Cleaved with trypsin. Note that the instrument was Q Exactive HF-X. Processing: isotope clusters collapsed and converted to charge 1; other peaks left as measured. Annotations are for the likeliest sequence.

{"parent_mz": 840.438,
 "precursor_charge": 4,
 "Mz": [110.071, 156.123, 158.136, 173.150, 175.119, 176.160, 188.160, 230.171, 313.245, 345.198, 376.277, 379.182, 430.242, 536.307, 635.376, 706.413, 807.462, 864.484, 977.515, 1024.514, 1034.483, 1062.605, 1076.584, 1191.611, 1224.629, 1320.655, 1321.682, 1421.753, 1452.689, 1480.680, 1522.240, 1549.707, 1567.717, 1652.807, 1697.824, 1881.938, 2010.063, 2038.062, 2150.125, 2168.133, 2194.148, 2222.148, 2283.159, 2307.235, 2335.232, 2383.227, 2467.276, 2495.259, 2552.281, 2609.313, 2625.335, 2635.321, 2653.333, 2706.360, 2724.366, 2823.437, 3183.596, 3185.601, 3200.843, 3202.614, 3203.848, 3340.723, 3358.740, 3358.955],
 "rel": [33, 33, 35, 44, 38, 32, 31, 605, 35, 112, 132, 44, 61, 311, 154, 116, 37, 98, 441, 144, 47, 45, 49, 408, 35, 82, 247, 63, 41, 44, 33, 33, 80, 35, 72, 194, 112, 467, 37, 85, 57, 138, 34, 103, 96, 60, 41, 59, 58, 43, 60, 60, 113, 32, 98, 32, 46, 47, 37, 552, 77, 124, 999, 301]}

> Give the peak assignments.
376.277: y1, 536.307: y2, 635.376: y3, 706.413: y4, 807.462: y5, 864.484: y6, 1024.514: y7, 1224.629: y9, 1321.682: y10, 2168.133: y15, 2283.159: y16, 345.198: b1, 977.515: b4, 1076.584: b5, 1191.611: b6, 1320.655: b7, 1480.680: b8, 1567.717: b9, 2038.062: b11, 2222.148: b13, 2335.232: b14, 2495.259: b15, 2552.281: b16, 2653.333: b17, 2724.366: b18, 2823.437: b19, 2150.125: y15-18, 1549.707: b9-18, 2635.321: b17-18, 2706.360: b18-18, 1452.689: a8, 2010.063: a11, 2194.148: a13, 2307.235: a14, 2467.276: a15, 2625.335: a17, 3358.740: prec, 230.171: tag ion

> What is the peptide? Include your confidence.
#1 (+229.16)-DC(+57.02)K(+229.16)DVDEC(+57.02)SLK(+229.16)PSIC(+57.02)GTAVC(+57.02)K(+229.16) (confidence 99%)